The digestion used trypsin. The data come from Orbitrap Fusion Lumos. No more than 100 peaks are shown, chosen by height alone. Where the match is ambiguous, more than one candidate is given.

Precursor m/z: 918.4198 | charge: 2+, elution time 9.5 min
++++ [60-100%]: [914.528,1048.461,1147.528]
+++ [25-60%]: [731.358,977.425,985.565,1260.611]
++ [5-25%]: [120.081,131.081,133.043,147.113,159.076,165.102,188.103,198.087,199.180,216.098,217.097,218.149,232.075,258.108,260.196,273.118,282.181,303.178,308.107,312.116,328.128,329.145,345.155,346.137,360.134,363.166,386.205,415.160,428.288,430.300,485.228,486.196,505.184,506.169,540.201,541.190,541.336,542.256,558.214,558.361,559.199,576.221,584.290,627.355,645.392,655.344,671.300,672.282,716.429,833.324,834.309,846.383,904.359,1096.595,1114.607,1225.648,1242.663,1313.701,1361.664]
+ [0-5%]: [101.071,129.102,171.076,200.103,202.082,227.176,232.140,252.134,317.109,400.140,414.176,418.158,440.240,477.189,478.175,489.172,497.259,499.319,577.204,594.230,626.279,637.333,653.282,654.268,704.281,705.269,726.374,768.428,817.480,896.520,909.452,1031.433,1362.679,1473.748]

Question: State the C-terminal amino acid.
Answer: R = arginine.

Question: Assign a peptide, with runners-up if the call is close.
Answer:
* SASDNTLVAMDFSGHAGR | high, 99%

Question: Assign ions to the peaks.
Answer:
- 120.081: imm F
- 131.081: a(2)
- 159.076: b(2)
- 232.140: y(2)
- 303.178: y(3)
- 317.109: internal SDN
- 418.158: internal SDNT
- 440.240: y(4)
- 497.259: y(5)
- 558.214: b(6)-18
- 559.199: b(6)-17
- 576.221: b(6)
- 584.290: y(6)
- 671.300: b(7)-18
- 672.282: b(7)-17
- 731.358: y(7)
- 846.383: y(8)
- 977.425: y(9)
- 1031.433: y(10)-17
- 1048.461: y(10)
- 1147.528: y(11)
- 1260.611: y(12)
- 1361.664: y(13)
- 1362.679: y(13) iso1

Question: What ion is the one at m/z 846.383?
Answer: The ion observed at m/z 846.383 is y(8). It represents the last 8 residues (DFSGHAGR), charge 1+.

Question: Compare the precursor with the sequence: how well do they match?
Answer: theoretical_mz=918.4207; error=-1.0 ppm.

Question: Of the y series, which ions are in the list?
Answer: y2, y3, y4, y5, y6, y7, y8, y9, y10, y11, y12 and y13.